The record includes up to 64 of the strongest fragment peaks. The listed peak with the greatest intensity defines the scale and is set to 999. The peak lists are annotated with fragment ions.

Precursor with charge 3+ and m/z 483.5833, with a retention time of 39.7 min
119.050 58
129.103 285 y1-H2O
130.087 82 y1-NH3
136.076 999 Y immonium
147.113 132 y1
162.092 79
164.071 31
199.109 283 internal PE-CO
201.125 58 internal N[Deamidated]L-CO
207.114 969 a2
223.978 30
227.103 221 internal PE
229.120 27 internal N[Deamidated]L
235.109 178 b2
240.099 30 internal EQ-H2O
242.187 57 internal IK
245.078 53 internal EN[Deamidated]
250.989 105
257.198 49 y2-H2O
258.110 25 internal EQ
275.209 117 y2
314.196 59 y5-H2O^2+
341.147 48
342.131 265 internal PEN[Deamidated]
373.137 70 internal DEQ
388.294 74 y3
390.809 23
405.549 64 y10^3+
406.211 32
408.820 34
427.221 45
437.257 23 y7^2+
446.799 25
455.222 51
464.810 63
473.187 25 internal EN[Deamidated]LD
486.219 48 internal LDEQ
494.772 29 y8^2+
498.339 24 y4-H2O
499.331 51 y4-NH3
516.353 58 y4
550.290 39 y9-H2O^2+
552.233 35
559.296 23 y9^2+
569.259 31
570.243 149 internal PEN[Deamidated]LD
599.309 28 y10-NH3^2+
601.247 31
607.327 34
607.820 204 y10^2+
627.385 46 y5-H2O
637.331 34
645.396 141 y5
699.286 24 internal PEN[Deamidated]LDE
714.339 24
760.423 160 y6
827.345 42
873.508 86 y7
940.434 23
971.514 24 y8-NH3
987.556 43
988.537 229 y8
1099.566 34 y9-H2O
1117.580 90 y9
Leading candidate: YAPEN[Deamidated]LDEQIKK
Estimated confidence: confident, 99%
Modifications: deamidation on N5 | Elemental formula: C64H101N15O23 | Explained intensity: 86% | From protein: Complex I assembly factor ACAD9, mitochondrial (ACAD9, Q9H845) | Position in protein: 589-600 | Species: Homo sapiens | Neutral mass: 1447.728 Da | Order not shown by the fragments: Y1-A2

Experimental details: In terms of species, the sample is from Homo sapiens. Digest: trypsin. Acquired with HCD fragmentation.